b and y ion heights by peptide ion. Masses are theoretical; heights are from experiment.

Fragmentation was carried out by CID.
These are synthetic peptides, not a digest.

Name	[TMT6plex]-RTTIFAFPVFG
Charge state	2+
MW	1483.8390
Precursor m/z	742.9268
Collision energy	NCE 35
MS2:
223.108: 0.020 "y2",
386.271: 0.020 "b1",
419.229: 0.110 "y4",
424.763: 0.030 "b5++",
460.282: 0.090 "b6++",
487.319: 0.010 "b2",
533.816: 0.380 "b7++",
566.297: 0.140 "y5",
582.342: 0.540 "b8++",
588.367: 0.010 "b3",
631.877: 1.000 "b9++",
637.334: 0.020 "y6",
701.451: 0.060 "b4",
705.411: 0.930 "b10++",
784.403: 0.010 "y7",
848.519: 0.050 "b5",
919.556: 0.150 "b6",
1066.625: 0.510 "b7",
1262.746: 0.090 "b9"

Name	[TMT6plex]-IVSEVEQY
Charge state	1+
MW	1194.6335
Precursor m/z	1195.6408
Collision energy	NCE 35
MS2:
343.254: 0.040 "b1",
442.323: 0.160 "b2",
529.355: 0.100 "b3",
658.397: 0.590 "b4",
757.466: 0.630 "b5",
853.394: 0.020 "y7",
886.508: 0.880 "b6",
1014.567: 1.000 "b7"

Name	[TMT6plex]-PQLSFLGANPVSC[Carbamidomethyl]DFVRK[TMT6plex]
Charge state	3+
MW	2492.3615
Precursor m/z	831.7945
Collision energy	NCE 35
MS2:
376.276: 0.438 "y1",
389.760: 0.456 "y4++",
447.274: 0.053 "y5++",
455.282: 0.228 "b2",
527.289: 0.035 "y6++",
532.377: 0.070 "y2",
568.366: 0.211 "b3",
570.805: 0.088 "y7++",
620.339: 0.070 "y8++",
631.445: 0.070 "y3",
655.398: 0.246 "b4",
668.866: 0.333 "y9++",
725.887: 0.158 "y10++",
761.406: 1.000 "y11++",
778.514: 0.281 "y4",
789.917: 0.333 "y12++",
802.466: 0.368 "b5",
846.459: 0.193 "y13++",
893.541: 0.053 "y5",
915.550: 0.281 "b6",
919.993: 0.193 "y14++",
963.509: 0.474 "y15++",
972.572: 0.316 "b7",
1020.051: 0.298 "y16++",
1043.609: 0.211 "b8",
1053.571: 0.088 "y6",
1059.554: 0.526 "b17++",
1084.080: 0.088 "y17++",
1140.603: 0.246 "y7",
1157.652: 0.368 "b9",
1239.672: 0.035 "y8",
1254.704: 0.018 "b10",
1336.724: 0.193 "y9",
1353.773: 0.035 "b11",
1450.767: 0.053 "y10",
1521.805: 0.035 "y11",
1578.826: 0.070 "y12",
1691.910: 0.018 "y13",
1715.862: 0.140 "b14",
1961.999: 0.018 "b16"

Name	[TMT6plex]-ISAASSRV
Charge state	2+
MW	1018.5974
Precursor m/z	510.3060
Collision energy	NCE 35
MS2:
343.254: 0.428 "b1",
430.286: 0.286 "b2",
451.766: 1.000 "b7++",
572.361: 0.571 "b4",
590.326: 0.143 "y6",
659.393: 0.428 "b5",
677.358: 1.000 "y7",
746.425: 0.286 "b6"

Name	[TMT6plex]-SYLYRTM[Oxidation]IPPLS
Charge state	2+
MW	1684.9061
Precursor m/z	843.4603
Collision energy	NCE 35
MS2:
413.239: 0.900 "y4",
580.802: 0.200 "b7++",
593.350: 0.100 "b3",
637.344: 0.200 "b8++",
685.871: 0.200 "b9++",
734.397: 0.300 "b10++",
756.413: 0.200 "b4",
790.939: 1.000 "b11++",
1273.681: 0.600 "b8"

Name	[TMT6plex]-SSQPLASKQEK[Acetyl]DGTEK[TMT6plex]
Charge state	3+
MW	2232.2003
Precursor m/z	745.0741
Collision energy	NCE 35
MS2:
303.687: 0.050 "y3++",
317.202: 0.010 "b1",
376.276: 0.490 "y1",
404.234: 0.010 "b2",
474.764: 0.100 "y6++",
505.318: 0.650 "y2",
514.801: 0.150 "b8++",
532.293: 0.040 "b3",
539.285: 0.160 "y7++",
578.830: 0.230 "b9++",
603.314: 0.130 "y8++",
606.366: 0.280 "y3",
629.346: 0.070 "b4",
643.351: 0.160 "b10++",
663.387: 1.000 "y4",
667.362: 0.070 "y9++",
710.878: 0.180 "y10++",
728.404: 0.750 "b11++",
778.414: 1.000 "y5",
785.917: 0.390 "b12++",
802.938: 0.030 "y12++",
813.467: 0.040 "b6",
814.428: 0.180 "b13++",
864.952: 0.430 "b14++",
900.499: 0.060 "b7",
915.494: 0.040 "y14++",
929.473: 0.340 "b15++",
948.520: 0.540 "y6",
959.010: 0.050 "y15++",
1028.594: 0.150 "b8",
1077.562: 0.210 "y7",
1156.652: 0.080 "b9",
1205.621: 0.200 "y8",
1285.695: 0.060 "b10",
1333.716: 0.060 "y9"

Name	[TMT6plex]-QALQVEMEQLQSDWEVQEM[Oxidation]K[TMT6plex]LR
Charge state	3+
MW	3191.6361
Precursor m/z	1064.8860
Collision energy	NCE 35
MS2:
358.229: 0.286 "b1",
429.266: 0.286 "b2",
542.350: 0.714 "b3",
670.409: 1.000 "b4",
732.398: 0.571 "y9++",
769.477: 0.714 "b5",
833.427: 0.143 "y11++",
898.520: 1.000 "b6",
921.539: 0.286 "y5",
1029.560: 0.428 "b7",
1049.598: 0.143 "y6",
1148.069: 0.143 "y16++",
1148.666: 0.428 "y7",
1158.603: 0.571 "b8",
1212.590: 0.286 "y17++",
1277.708: 0.143 "y8",
1286.661: 0.571 "b9",
1382.696: 0.286 "y20++",
1399.745: 0.571 "b10",
1418.215: 0.428 "y21++",
1463.788: 0.143 "y9",
1509.770: 0.286 "b21++",
1527.804: 0.286 "b11",
1729.863: 0.714 "b13"

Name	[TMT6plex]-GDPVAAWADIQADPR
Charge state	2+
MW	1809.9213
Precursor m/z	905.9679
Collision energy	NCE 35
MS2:
272.172: 0.260 "y2",
402.219: 0.250 "b2",
598.340: 0.030 "b4",
669.377: 0.040 "b5",
699.378: 0.150 "y6",
740.414: 0.060 "b6",
814.405: 0.020 "y7",
885.442: 0.020 "y8",
926.493: 0.030 "b7",
997.530: 0.030 "b8",
1071.522: 0.030 "y9",
1112.557: 0.220 "b9",
1142.559: 0.020 "y10",
1213.596: 0.020 "y11",
1225.641: 0.040 "b10",
1353.700: 0.020 "b11",
1409.717: 0.250 "y13",
1424.737: 0.010 "b12",
1539.764: 1.000 "b13"

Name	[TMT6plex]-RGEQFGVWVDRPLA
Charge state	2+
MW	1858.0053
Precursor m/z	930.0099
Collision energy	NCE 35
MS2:
300.192: 0.030 "y3",
386.271: 0.110 "b1",
428.737: 0.010 "y7++",
443.293: 0.040 "b2",
456.293: 0.860 "y4",
502.280: 0.050 "b7++",
571.320: 0.110 "y5",
572.335: 0.170 "b3",
580.317: 0.030 "y10++",
595.319: 0.130 "b8++",
644.346: 0.090 "y11++",
670.388: 0.050 "y6",
700.394: 0.090 "b4",
702.367: 0.570 "b10++",
708.867: 0.030 "y12++",
737.378: 0.060 "y13++",
780.418: 0.670 "b11++",
828.944: 0.090 "b12++",
847.462: 0.060 "b5",
856.468: 0.160 "y7",
885.486: 0.540 "b13++",
904.484: 0.070 "b6",
955.536: 0.020 "y8",
1003.552: 0.110 "b7",
1012.557: 0.060 "y9",
1159.626: 0.030 "y10",
1189.632: 0.040 "b8",
1287.684: 0.120 "y11",
1288.700: 0.230 "b9",
1403.727: 1.000 "b10",
1416.727: 0.030 "y12",
1473.749: 0.190 "y13"

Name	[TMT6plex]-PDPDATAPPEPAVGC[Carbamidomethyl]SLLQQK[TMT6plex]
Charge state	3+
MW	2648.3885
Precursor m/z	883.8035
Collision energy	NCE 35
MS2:
373.242: 0.011 "y4++",
376.276: 0.287 "y1",
429.784: 0.023 "y5++",
442.250: 0.057 "b2",
473.300: 0.126 "y6++",
504.334: 0.276 "y2",
539.303: 0.011 "b3",
553.315: 0.023 "y7++",
581.826: 0.034 "y8++",
631.360: 0.080 "y9++",
632.393: 0.276 "y3",
654.330: 0.057 "b4",
666.879: 0.034 "y10++",
715.405: 0.172 "y11++",
725.367: 0.080 "b5",
745.477: 0.218 "y4",
779.927: 0.046 "y12++",
826.414: 0.115 "b6",
828.453: 0.103 "y13++",
858.561: 0.103 "y5",
876.979: 0.023 "y14++",
897.452: 1.000 "b7",
912.498: 0.034 "y15++",
945.593: 0.080 "y6",
963.022: 0.023 "y16++",
994.504: 0.034 "b8",
998.540: 0.023 "y17++",
1056.054: 0.034 "y18++",
1091.557: 0.011 "b9",
1104.580: 0.034 "y19++",
1105.624: 0.080 "y7",
1162.094: 0.023 "y20++",
1162.645: 0.161 "y8",
1220.600: 0.253 "b10",
1261.714: 0.046 "y9",
1388.690: 0.023 "b12",
1429.803: 0.057 "y11",
1487.758: 0.069 "b13",
1544.779: 0.023 "b14"